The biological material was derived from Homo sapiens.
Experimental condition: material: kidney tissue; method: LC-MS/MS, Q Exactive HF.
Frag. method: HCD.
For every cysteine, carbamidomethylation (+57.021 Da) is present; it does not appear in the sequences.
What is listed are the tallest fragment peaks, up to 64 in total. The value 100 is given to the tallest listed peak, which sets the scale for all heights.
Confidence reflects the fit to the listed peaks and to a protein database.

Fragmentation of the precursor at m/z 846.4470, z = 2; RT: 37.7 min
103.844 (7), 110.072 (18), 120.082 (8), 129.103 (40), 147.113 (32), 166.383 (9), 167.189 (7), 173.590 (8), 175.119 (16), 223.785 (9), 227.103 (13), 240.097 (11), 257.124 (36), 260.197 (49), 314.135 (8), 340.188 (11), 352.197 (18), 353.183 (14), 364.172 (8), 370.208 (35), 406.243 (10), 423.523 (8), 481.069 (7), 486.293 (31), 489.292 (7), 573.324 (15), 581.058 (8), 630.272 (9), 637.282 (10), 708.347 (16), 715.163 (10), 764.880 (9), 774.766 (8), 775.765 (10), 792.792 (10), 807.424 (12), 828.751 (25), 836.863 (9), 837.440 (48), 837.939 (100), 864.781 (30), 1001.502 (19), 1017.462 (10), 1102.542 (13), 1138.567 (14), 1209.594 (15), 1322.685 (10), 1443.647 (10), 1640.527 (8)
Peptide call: QQLLAHGHYASPEIK, probability 99%
Mods: none; Mass error: +0.2 ppm; Matched intensity: 67%; Bonds covered: 10 of 14; Organism: Homo sapiens; Observed mass: 1690.879 Da
Fragment annotation:
- 110.072: immonium H
- 129.103: y1-H2O
- 147.113: y1
- 227.103: int(PE)
- 240.097: b2-NH3
- 257.124: b2
- 260.197: y2
- 314.135: int(SPE)
- 340.188: int(PEI)
- 352.197: b3-H2O
- 353.183: b3-NH3
- 370.208: b3
- 486.293: y4
- 573.324: y5
- 764.880: b14-NH3++
- 807.424: y7
- 837.440: prec-H2O++
- 837.939: prec-NH3++
- 1001.502: y9
- 1102.542: b10-NH3
- 1138.567: y10
- 1209.594: y11
- 1322.685: y12